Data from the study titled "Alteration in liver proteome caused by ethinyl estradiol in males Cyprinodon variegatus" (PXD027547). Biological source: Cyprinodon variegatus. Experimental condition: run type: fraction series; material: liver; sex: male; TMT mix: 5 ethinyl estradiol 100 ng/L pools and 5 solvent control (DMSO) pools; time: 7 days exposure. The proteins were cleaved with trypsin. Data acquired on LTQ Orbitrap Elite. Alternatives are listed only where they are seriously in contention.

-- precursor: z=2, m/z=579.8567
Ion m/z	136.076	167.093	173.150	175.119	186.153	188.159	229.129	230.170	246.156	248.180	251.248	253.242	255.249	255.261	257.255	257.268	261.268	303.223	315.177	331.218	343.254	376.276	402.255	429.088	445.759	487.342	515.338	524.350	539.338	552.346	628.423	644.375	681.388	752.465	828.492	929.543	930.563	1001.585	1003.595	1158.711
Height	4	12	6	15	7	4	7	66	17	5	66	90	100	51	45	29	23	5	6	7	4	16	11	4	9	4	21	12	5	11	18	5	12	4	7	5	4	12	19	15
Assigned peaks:
175.119 y1
246.156 y2
644.375 y6
828.492 y8
331.218 b1
402.255 b2
515.338 b3
628.423 b4
229.129 y2-NH3
303.223 a1
487.342 a3
1158.711 precursor
230.170 cleaved tag
Peptide: [TMT6plex]-TAILVGEAR (very strong, 99%)
Modifications: a TMT 6/10/11-plex tag on the N-terminus
Monoisotopic mass: 1157.6971 Da
Precursor error: +1.5 ppm
Matched intensity: 26%
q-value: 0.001
Protein match: Methylmalonate-semialdehyde/malonate-semialdehyde dehydrogenase [acylating], mitochondrial (A0A3Q2EJU0)
Organism: Cyprinodon variegatus
Specificity: one end was not made by the enzyme
Stretches of unproven order: V5-E7